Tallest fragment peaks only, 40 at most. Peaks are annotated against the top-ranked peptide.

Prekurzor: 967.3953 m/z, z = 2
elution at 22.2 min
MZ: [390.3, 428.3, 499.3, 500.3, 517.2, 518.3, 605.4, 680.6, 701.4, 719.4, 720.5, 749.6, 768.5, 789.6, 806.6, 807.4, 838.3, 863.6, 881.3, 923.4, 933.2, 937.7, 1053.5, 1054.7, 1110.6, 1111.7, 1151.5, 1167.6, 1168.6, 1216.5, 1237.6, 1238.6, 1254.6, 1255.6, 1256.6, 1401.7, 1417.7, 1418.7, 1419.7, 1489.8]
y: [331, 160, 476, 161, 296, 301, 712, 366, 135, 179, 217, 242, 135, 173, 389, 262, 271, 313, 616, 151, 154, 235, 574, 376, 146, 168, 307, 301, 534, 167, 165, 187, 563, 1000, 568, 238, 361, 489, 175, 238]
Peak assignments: 390.3 = y3 | 518.3 = y4 | 605.4 = y5 | 719.4 = y6 | 806.6 = y7 | 1053.5 = y9 | 1167.6 = y10 | 1254.6 = y11 | 1417.7 = y12 | 517.2 = b5 | 680.6 = b6 | 881.3 = b8 | 701.4 = y6-H2O | 789.6 = y7-NH3 | 1237.6 = y11-NH3 | 428.3 = b4-H2O | 499.3 = b5-H2O | 1110.6 = b10-H2O | 500.3 = b5-H2O iso1 | 807.4 = y7 iso1 | 1054.7 = y9 iso1
Putative peptide: (+57.02)-VSDSAYSNSC(+57.02)SNSQSQR - 55%; VSD(+57.02)SAYSNSC(+57.02)SNSQSQR - 15%; something unlisted - 30%
The peaks do not settle the modification site.
Observed mass: 1932.776 Da

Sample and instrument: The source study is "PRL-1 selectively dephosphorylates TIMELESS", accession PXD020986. The origin of the sample is Drosophila melanogaster. Recorded for this sample: strain: S2; material: cells, immunoprecipitated gel band. The proteins were cleaved with trypsin. Fragmentation by CID; spectra measured on LTQ Orbitrap Elite. Fragment m/z values are accurate only to about 0.5.